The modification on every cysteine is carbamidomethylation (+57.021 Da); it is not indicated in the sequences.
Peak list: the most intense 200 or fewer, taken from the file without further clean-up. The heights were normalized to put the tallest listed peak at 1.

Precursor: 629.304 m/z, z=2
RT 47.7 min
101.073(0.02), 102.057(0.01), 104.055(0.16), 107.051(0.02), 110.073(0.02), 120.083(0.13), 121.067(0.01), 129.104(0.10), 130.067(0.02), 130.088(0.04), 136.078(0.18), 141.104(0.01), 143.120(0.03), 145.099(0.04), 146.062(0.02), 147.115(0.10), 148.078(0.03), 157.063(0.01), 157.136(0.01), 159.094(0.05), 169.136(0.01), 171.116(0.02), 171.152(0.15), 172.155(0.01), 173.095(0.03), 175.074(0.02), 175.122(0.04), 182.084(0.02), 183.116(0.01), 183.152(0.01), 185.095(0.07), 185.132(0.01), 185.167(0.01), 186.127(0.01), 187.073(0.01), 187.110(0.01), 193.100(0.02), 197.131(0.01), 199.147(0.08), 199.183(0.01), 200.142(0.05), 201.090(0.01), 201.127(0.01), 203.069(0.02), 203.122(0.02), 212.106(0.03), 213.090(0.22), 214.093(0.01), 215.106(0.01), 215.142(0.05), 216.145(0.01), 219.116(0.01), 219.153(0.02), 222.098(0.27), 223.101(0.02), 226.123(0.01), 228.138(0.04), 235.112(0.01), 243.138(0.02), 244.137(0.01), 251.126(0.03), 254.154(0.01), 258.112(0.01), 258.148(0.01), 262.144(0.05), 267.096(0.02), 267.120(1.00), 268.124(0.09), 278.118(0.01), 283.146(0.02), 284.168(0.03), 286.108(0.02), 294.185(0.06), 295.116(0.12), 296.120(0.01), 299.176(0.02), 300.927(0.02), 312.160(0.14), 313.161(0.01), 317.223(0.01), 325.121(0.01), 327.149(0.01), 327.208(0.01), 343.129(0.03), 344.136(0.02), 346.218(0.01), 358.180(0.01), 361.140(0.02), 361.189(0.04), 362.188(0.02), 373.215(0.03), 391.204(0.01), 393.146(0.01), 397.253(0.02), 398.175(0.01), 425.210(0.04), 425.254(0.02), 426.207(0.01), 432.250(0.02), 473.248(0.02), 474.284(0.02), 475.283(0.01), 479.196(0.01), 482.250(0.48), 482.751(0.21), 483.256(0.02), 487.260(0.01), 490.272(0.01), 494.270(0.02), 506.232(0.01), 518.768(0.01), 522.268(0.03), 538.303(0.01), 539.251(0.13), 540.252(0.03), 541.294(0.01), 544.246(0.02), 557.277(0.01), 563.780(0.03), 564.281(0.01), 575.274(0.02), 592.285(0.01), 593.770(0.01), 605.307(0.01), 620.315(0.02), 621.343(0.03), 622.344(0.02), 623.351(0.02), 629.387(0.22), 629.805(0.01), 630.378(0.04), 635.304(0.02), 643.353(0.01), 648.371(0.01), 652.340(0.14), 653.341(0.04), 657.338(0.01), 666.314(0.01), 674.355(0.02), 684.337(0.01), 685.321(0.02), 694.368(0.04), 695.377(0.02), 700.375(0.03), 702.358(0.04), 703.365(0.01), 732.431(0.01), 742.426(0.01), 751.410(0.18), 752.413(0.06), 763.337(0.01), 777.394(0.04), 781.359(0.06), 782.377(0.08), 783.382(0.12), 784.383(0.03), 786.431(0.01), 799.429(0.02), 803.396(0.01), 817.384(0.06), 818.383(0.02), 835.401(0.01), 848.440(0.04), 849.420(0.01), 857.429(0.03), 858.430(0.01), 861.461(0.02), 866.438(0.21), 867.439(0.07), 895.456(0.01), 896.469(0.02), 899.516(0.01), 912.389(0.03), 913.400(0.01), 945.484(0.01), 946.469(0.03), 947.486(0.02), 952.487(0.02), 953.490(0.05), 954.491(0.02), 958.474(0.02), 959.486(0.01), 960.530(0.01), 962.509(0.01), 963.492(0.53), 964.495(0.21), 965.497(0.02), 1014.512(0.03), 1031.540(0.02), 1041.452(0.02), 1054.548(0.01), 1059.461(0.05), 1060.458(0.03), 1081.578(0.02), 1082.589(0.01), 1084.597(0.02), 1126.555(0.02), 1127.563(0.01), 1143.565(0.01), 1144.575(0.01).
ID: MYPDVLNYDK (high, 99%)
PTMs: none
Share of listed intensity explained: 56%
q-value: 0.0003
From protein: Anaerobic ribonucleoside-triphosphate reductase (nrdD, A0A291BWD3)
Species: Brochothrix thermosphacta
Fragment assignments: y1 +K at 147.115, y2 +D at 262.144, y3 +Y at 425.210, y4 +N at 539.251, y5 +L at 652.340, y6 +V at 751.410, y7 +D at 866.438, y8 +P at 963.492, y8++ at 482.250, y9 +Y at 1126.555, y9++ at 563.780, b2 +MY at 295.116, y1-H2O at 129.104, y1-NH3 at 130.088, y8-H2O at 945.484, y8-NH3 at 946.469, y8-H2O++ at 473.248, a2 at 267.120, internal-PD-CO at 185.095, internal-DV-CO at 187.110, internal-LN-CO at 200.142, internal-PD at 213.090, internal-DV at 215.106, internal-LN at 228.138, internal-NY at 278.118, internal-PDV at 312.160, internal-VLN at 327.208, internal-LNY at 391.204, internal-NYD at 393.146, internal-VLNY at 490.272, internal-LNYD at 506.232, internal-PDVLNY at 702.358, imm M at 104.055, imm Y at 136.078, internal-PD isotope at 214.093, a2 isotope at 268.124, b2 isotope at 296.120, internal-PDV isotope at 313.161, y8++ isotope at 482.751, y8++ 2nd isotope at 483.256, y4 isotope at 540.252, y9++ isotope at 564.281, y5 isotope at 653.341, internal-PDVLNY isotope at 703.365, y6 isotope at 752.413, y7 isotope at 867.439, y8 isotope at 964.495, y8 2nd isotope at 965.497, y9 isotope at 1127.563

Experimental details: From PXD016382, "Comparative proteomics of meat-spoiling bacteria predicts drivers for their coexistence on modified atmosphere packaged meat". Recorded for this sample: material: bacterial cells; medium: meat simulation medium; time: exponential growth phase. Protease for the digest: trypsin. Instrument = Q Exactive HF-X; fragmentation = HCD.